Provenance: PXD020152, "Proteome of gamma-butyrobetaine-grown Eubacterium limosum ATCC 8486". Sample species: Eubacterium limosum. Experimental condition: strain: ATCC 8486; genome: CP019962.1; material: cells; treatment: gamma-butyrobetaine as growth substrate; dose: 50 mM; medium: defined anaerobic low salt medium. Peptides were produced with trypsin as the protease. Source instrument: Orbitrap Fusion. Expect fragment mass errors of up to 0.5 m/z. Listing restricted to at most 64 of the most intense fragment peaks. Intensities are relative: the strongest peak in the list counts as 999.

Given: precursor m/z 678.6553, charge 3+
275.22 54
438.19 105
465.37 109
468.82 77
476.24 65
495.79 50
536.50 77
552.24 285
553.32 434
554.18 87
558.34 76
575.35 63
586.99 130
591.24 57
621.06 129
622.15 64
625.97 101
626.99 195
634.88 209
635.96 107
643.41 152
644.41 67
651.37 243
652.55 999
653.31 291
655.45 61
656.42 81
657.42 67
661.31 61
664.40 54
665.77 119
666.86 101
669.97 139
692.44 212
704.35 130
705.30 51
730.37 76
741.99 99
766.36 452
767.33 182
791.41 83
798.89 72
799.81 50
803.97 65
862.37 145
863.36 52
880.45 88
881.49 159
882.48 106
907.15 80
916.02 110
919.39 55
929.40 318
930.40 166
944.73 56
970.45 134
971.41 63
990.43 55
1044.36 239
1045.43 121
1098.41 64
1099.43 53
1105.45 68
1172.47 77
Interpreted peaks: 275.22 -> y(3), 438.19 -> y(4), 465.37 -> y(8)^2, 495.79 -> b(10)^2, 552.24 -> y(5), 553.32 -> b(11)^2, 575.35 -> b(5), 586.99 -> y(11)^2, 625.97 -> b(12)-H2O^2, 634.88 -> b(12)^2, 651.37 -> y(6), 665.77 -> y(13)^2, 692.44 -> b(13)^2, 704.35 -> b(6), 705.30 -> b(6) 13C, 730.37 -> y(14)^2, 741.99 -> b(14)^2, 766.36 -> y(7), 767.33 -> y(7) 13C, 791.41 -> b(7), 798.89 -> b(15)^2, 803.97 -> y(15)^2, 862.37 -> b(8), 863.36 -> b(8) 13C, 880.45 -> b(16)^2, 916.02 -> b(17)^2, 919.39 -> b(9), 929.40 -> y(8), 930.40 -> y(8) 13C, 990.43 -> b(10), 1044.36 -> y(9), 1045.43 -> y(9) 13C, 1098.41 -> y(10)-NH3, 1099.43 -> y(10)-NH3 13C, 1105.45 -> b(11), 1172.47 -> y(11)
Sequence: IKDAFESAGADYDVNYAGK
Assignment confidence: 99%
Alternative assignments: n/a
Modifications: none
Theoretical neutral mass: 2032.9378 Da
Mass error: +3.1 ppm
Matched intensity: 57%
Cleavages seen: 14 of 18
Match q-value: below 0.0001
Protein match: Diaminopimelate decarboxylase (lysA, A0AAC9QXV5)
Protein positions: 38-56
Protein's organism: Eubacterium limosum
Stretches of unproven order: I1-A4, G18-K19